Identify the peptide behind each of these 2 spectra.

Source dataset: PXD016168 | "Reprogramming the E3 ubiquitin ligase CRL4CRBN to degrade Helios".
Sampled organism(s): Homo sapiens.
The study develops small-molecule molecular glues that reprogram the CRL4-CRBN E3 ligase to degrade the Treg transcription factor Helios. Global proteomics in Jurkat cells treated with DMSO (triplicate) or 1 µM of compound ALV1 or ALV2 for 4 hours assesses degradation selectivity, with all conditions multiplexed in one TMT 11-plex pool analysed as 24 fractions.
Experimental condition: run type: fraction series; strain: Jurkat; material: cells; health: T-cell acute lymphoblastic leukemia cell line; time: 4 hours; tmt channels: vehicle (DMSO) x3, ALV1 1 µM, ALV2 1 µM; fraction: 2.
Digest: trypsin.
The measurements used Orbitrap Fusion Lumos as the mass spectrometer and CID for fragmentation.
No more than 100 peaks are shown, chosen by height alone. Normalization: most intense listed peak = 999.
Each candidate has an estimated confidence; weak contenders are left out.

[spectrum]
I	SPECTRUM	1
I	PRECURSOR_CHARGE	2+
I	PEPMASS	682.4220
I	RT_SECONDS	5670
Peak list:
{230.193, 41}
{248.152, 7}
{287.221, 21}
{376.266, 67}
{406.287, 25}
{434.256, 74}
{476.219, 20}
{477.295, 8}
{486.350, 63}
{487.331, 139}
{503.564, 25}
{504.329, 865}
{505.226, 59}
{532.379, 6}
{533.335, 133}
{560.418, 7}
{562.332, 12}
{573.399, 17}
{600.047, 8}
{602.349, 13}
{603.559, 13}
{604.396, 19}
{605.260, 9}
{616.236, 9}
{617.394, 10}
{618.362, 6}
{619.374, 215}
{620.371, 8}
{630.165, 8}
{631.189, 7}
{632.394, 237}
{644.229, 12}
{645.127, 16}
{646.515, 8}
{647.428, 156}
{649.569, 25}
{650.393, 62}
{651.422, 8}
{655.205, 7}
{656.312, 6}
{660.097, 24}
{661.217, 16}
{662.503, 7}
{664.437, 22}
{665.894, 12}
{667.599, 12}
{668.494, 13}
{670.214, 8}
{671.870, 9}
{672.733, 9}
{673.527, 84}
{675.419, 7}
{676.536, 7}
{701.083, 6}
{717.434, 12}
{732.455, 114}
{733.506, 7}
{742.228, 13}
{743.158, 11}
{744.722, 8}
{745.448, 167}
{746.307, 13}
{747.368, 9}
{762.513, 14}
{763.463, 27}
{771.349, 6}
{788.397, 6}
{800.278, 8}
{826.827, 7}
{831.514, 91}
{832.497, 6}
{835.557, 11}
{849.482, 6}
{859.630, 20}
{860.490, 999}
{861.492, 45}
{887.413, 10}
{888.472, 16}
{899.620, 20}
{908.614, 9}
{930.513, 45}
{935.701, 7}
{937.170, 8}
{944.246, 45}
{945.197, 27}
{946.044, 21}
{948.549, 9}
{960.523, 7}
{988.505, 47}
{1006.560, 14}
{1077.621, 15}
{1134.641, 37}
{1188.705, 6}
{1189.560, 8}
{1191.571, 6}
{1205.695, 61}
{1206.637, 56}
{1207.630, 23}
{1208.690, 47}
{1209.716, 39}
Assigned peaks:
376.27 y1
504.33 y2
619.37 y3
732.46 y4
831.51 y5
1077.62 y7
434.26 b2
533.34 b3
632.39 b4
745.45 b5
860.49 b6
602.35 y3-NH3
604.40 a4
832.50 a6
620.37 y3 isotope
861.49 b6 isotope
Peptide: (+229.16)-GFVVIN(+0.98)QK(+229.16)
Confidence: 99%
Error: +1.3 ppm

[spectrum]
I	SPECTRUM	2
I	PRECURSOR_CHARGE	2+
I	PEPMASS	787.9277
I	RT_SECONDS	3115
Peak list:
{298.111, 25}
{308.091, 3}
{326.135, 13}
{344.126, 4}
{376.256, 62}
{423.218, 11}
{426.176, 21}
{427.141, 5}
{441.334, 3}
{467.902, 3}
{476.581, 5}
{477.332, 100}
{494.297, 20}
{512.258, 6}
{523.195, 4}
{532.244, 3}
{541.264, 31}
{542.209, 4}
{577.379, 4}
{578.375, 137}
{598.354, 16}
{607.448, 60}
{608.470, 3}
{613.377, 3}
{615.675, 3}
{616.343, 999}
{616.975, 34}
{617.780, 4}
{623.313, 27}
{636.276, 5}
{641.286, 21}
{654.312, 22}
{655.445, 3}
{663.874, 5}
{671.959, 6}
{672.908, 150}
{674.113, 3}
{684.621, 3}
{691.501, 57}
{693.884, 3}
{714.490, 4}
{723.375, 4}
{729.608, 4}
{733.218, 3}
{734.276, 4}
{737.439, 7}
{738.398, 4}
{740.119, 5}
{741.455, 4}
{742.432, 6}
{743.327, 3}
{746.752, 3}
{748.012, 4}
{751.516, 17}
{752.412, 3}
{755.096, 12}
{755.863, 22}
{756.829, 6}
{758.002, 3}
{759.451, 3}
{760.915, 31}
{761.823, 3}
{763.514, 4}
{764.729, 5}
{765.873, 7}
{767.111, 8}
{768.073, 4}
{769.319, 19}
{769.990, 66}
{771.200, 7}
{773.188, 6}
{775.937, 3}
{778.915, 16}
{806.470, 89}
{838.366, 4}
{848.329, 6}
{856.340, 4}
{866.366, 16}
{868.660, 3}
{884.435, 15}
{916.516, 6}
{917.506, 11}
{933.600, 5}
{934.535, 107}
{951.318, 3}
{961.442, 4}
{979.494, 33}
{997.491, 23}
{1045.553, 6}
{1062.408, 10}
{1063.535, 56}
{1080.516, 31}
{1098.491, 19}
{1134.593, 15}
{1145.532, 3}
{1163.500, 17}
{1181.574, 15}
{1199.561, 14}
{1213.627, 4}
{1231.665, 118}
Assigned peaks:
477.33 y2
578.38 y3
806.47 y5
934.54 y6
1063.54 y7
1134.59 y8
1231.67 y9
616.34 y9^2+
672.91 y10^2+
723.38 y11^2+
512.26 b5
641.29 b6
997.49 b9
1098.49 b10
1199.56 b11
916.52 y6-H2O
917.51 y6-NH3
1045.55 y7-H2O
1213.63 y9-H2O
663.87 y10-H2O^2+
423.22 b4-H2O
623.31 b6-H2O
866.37 b8-H2O
979.49 b9-H2O
1080.52 b10-H2O
1181.57 b11-H2O
778.92 prec-H2O^2+
654.31 internal-PAEQDL
Peptide: ETLPAEQDLTTK(+229.16)
Confidence: 99%
Error: +0.4 ppm
Protein: Proteasome subunit alpha type-1 (PSMA1, P25786)